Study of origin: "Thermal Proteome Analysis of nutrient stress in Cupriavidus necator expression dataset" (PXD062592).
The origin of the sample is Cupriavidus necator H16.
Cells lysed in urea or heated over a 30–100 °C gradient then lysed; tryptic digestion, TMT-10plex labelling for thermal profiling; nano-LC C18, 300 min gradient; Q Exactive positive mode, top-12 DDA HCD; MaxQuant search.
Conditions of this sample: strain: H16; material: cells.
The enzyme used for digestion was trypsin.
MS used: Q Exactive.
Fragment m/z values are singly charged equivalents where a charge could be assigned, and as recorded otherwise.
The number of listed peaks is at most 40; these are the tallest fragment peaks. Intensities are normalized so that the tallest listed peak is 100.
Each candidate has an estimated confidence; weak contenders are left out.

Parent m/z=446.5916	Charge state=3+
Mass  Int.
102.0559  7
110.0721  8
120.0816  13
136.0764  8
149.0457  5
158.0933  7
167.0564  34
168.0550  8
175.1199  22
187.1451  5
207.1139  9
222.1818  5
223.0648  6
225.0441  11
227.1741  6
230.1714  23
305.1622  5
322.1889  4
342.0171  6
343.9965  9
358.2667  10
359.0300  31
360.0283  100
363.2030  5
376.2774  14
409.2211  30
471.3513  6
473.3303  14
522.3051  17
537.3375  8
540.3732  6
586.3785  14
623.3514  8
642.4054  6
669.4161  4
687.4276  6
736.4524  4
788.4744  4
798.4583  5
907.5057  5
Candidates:
  K[TMT6plex]LDETISFR (prob. 55%)
  [TMT6plex]-KLDETISFR (prob. 40%)
Neutral mass: 1336.753 Da
Fragment annotation for the leading candidate: 175.1199 -> y1; 322.1889 -> y2; 409.2211 -> y3; 522.3051 -> y4; 623.3514 -> y5; 471.3513 -> b2; 586.3785 -> b3; 158.0933 -> y1-17; 305.1622 -> y2-17; 227.1741 -> b2-18^2; 798.4583 -> b5-18; 102.0559 -> immonium E; 120.0816 -> immonium F; 230.1714 -> whole tag